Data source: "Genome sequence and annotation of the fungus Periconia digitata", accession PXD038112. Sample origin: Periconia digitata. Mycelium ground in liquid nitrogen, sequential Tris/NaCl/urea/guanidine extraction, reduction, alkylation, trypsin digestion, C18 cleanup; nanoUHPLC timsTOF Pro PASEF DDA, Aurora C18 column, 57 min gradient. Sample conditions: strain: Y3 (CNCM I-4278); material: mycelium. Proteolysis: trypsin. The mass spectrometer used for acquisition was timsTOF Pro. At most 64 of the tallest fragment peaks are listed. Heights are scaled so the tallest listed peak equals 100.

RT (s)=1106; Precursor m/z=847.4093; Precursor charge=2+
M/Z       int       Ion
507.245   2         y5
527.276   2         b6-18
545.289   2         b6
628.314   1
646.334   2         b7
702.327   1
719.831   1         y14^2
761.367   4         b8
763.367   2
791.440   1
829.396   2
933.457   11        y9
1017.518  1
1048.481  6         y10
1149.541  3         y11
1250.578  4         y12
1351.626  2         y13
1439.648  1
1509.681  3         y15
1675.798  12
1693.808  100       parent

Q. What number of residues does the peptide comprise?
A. 17 amino acid residues.

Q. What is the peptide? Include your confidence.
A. IAASTTTDPTDLSASSR, probability 99%

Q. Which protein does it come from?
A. 3-hydroxybutyryl-CoA dehydrogenase (PDIGIT_LOCUS13492, A0A9W4UST3), residues 157 to 173.